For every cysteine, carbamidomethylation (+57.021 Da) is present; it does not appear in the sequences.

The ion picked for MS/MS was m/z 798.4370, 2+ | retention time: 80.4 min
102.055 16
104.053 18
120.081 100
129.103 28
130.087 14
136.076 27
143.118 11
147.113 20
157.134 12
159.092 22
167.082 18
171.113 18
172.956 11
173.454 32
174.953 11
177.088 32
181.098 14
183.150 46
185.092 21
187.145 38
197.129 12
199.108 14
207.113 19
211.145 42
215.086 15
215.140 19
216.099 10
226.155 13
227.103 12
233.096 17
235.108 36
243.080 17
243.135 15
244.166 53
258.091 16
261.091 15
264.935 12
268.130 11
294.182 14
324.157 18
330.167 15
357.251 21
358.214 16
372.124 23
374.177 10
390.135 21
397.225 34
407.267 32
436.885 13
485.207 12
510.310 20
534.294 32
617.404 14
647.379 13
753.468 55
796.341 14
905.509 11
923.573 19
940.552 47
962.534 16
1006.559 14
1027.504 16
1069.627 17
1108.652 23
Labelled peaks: 147.113 is y1 | 905.509 is y9 | 1006.559 is y10 | 215.140 is b2 | 330.167 is b3 | 129.103 is y1-H2O | 130.087 is y1-NH3 | 197.129 is b2-H2O | 187.145 is a2 | 120.081 is imm F
Best match: TIDFLTGVVFALDGK
Confidence: 90%
Could also be: nothing close
PTMs: none; Intensity explained: 19%; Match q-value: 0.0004; Observed mass: 1594.859 Da

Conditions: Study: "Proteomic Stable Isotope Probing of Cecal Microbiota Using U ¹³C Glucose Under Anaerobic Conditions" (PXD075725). Experimental condition: organism: mouse cecal microbiota; treatment: 100% U-13C glucose labelling; medium: deoxygenated M9 medium with 0.3 g/L sodium thioglycolate; setting: anaerobic incubation. Digestion: trypsin. Fragmentation: HCD; instrument: Orbitrap Fusion Lumos.